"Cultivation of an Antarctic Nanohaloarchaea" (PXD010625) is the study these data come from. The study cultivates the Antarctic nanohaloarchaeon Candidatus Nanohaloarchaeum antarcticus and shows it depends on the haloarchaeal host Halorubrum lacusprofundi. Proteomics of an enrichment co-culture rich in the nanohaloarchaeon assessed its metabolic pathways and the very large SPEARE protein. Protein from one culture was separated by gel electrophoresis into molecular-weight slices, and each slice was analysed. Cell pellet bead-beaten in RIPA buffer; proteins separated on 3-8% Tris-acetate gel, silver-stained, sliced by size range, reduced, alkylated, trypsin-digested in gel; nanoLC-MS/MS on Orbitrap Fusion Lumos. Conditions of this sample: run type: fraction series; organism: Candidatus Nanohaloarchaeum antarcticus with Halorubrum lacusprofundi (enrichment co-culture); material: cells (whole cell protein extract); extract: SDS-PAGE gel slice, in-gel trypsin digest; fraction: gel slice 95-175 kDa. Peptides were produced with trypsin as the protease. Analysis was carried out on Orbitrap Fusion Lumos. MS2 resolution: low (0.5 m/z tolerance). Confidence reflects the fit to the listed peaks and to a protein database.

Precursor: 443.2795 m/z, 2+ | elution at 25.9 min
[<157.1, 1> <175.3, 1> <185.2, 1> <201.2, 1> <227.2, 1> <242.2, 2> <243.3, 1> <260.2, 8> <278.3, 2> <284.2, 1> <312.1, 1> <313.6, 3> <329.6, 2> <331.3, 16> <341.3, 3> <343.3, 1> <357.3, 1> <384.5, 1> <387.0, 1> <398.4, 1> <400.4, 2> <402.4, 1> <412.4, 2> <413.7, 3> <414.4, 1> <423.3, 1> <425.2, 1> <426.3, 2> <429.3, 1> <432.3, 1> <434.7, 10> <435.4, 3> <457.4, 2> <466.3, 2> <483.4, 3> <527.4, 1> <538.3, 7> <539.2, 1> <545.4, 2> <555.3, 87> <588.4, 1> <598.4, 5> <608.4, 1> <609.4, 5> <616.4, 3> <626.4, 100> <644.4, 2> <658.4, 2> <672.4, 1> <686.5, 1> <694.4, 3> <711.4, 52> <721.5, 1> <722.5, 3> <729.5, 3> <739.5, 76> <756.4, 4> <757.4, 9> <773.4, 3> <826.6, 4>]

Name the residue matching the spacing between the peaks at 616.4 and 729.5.
The two peaks differ by 113.1; this matches leucine or isoleucine (L/I), residue mass 113.1.

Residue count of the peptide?
Number of residues: 8.

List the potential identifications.
RLAVDALK 99%

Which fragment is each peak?
260.2 [y2], 331.3 [y3], 341.3 [b3], 412.4 [a4], 538.3 [b5-NH3], 539.2 [b5-NH3 13C], 555.3 [b5], 609.4 [b6-NH3], 616.4 [y6], 626.4 [b6], 711.4 [a7 or y7-H2O], 722.5 [b7-NH3], 729.5 [y7], 739.5 [b7]

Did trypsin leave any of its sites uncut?
1 skipped, after R1.